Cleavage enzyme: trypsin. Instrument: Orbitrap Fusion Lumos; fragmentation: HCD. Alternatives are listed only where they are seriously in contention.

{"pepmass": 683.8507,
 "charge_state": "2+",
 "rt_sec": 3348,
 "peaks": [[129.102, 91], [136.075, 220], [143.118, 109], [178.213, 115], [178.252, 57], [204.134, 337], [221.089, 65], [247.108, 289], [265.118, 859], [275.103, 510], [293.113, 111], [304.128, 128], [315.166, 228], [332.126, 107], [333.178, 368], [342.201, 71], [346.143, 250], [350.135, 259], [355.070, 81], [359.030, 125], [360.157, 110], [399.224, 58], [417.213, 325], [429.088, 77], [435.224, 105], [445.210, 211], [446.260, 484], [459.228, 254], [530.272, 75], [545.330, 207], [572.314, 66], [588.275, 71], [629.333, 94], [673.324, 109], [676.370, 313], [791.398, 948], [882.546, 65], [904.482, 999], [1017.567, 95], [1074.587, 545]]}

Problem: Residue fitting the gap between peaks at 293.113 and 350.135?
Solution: That is a gap of 57.022, so it matches glycine (G) (residue mass 57.021).

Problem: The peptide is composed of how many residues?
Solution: Length: 12 residues.

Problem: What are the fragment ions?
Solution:
  204.134 y2 +GK
  333.178 y3 +E
  446.260 y4 +I
  545.330 y5 +V
  676.370 y6 +M
  791.398 y7 +D
  904.482 y8 +I
  1017.567 y9 +L
  1074.587 y10 +G
  293.113 b2 +EY
  350.135 b3 +G
  129.102 y1-H2O
  315.166 y3-H2O
  275.103 b2-H2O
  332.126 b3-H2O
  445.210 b4-H2O
  673.324 b6-H2O
  265.118 a2
  342.201 int. LID
  346.143 int. DMV
  360.157 int. IDM
  399.224 int. GLID
  459.228 int. IDMV
  136.075 immonium Y

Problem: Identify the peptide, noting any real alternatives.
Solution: EYGLIDMVIEGK (prob. 99%)

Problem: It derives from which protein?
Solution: Uncharacterized protein (I4F81_008442, A0ACC3C6S4, Pyropia yezoensis), residues 230 to 241.

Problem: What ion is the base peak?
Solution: The signal at m/z 904.482 is annotated y8: the last 8 residues (IDMVIEGK), charge 1+.

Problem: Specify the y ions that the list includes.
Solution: y2, y3, y4, y5, y6, y7, y8, y9 and y10.